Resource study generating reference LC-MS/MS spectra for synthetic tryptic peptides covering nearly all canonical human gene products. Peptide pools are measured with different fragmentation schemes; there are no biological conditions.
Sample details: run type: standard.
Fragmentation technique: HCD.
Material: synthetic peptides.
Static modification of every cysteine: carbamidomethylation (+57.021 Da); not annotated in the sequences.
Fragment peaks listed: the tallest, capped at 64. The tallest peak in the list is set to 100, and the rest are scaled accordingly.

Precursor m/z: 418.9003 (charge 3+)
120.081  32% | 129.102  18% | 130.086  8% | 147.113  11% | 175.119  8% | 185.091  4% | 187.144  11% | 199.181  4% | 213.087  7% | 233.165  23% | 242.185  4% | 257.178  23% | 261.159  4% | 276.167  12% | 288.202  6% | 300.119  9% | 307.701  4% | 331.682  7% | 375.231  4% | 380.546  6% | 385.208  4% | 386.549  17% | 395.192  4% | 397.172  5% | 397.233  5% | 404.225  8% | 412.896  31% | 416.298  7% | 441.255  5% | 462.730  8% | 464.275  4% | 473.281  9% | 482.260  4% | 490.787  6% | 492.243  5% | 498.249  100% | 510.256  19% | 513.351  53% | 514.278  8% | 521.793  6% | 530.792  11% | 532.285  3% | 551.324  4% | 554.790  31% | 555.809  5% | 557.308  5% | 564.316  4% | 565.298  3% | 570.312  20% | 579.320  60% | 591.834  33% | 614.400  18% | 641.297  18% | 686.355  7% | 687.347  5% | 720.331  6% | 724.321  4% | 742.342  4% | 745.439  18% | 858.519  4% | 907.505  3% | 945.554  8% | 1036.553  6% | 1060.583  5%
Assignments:
| m/z | ion |
|---|---|
| 579.320 | y10(2+) |
| 513.351 | y4 |
| 412.896 | precursor-18(3+) |
| 257.178 | y4(2+) |
| 570.312 | y10-18(2+) |
| 510.256 | b5 |
| 641.297 | b6 |
| 614.400 | y5 |
| 745.439 | y6 |
| 386.549 | y10(3+) |
| 530.792 | y9(2+) |
| 473.281 | y8(2+) |
| 300.119 | internal PDS |
| 945.554 | y8 |
| 175.119 | y1 |
| 416.298 | y3 |
| 213.087 | internal PD |
| 288.202 | y2 |
| 521.793 | y9-18(2+) |
| 1060.583 | y9 |
| 492.243 | b5-18 |
| 397.172 | b4 |
| 464.275 | y8-18(2+) |
| 858.519 | y7 |
| 307.701 | y5(2+) |
| 185.091 | internal PD-28 |
| 742.342 | b7 |
| 482.260 | a5 |
| 242.185 | internal KL |
Best match: PPDSLMTPKLR
Chance of being right: 99%
Other possibilities: -
Elemental formula: C55H95N15O16S
Calculated monoisotopic mass: 1253.6802 Da
Precursor error: -0.9 ppm
Intensity explained: 49%
Bonds covered: 10 of 10
Residues whose order the peaks leave open: none